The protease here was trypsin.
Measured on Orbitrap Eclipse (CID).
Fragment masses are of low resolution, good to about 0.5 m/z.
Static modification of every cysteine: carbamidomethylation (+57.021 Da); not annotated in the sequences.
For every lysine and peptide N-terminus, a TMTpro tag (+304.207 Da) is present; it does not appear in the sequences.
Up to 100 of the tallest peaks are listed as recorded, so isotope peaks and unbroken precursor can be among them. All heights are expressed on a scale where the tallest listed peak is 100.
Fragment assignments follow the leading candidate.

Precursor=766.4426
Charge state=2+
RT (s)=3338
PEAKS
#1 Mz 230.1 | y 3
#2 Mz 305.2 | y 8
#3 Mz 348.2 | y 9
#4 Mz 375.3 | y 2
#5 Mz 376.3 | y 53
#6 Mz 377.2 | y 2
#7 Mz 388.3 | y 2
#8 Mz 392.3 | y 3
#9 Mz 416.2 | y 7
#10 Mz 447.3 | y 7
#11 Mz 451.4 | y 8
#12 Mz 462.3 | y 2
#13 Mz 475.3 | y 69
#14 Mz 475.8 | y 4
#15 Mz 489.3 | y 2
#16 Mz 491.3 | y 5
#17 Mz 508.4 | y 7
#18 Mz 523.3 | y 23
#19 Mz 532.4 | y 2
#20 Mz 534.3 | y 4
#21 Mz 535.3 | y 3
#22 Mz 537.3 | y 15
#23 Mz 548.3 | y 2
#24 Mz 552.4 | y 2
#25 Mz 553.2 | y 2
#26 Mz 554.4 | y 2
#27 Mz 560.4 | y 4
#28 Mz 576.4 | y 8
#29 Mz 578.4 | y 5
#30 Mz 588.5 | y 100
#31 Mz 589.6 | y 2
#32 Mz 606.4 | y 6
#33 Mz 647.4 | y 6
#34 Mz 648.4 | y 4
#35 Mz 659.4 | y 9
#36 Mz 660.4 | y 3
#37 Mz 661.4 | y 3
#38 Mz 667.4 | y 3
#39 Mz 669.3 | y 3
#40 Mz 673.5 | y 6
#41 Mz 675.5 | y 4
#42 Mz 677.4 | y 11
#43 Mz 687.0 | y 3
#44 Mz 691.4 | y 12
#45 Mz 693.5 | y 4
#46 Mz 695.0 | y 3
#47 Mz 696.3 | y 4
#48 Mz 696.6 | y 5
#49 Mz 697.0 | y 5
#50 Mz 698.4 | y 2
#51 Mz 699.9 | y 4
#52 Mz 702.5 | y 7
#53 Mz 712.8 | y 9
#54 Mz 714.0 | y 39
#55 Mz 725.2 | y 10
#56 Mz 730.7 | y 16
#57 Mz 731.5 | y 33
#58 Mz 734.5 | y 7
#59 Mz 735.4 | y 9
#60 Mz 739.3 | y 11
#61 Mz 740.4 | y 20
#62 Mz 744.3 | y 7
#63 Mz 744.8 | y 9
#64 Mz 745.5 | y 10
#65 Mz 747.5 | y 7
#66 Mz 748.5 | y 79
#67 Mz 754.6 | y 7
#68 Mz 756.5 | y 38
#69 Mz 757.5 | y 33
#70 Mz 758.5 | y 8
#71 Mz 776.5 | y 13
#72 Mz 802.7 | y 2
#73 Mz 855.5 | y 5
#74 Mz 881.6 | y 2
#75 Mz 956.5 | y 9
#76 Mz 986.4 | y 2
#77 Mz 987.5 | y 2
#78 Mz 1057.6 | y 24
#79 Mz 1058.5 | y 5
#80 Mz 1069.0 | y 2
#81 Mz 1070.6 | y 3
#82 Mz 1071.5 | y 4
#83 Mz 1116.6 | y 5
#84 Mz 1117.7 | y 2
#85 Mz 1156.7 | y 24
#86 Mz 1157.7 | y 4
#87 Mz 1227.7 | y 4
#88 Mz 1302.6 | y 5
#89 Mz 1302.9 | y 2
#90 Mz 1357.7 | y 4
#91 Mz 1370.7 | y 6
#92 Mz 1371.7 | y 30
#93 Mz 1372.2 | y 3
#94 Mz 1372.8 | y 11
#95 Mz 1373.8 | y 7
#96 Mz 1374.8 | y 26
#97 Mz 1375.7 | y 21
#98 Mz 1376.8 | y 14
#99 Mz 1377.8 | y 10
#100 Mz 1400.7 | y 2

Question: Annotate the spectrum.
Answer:
ion	m/z
y4	416.2
y8	756.5
y10	956.5
y11	1057.6
y12	1156.7
b1	376.3
b2	475.3
b3	576.4
b4	677.4
b5	776.5
b9	1116.6
b12	1357.7
y8-NH3	739.3
a1	348.2
a2	447.3
a3	548.3
a5	748.5
y7 or b4-H2O	659.4
b1 isotope	377.2
y11 isotope	1058.5
b9 isotope	1117.7
y12 isotope	1157.7

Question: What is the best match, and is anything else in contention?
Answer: AVTTVPGGEGAIR, almost certain

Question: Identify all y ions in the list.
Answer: y4, y8, y10, y11 and y12.

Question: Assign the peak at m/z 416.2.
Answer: What appears at m/z 416.2 is y4, namely the last 4 residues (GAIR), charge 1+.

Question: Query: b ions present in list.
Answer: b1, b2, b3, b4, b5, b9 and b12.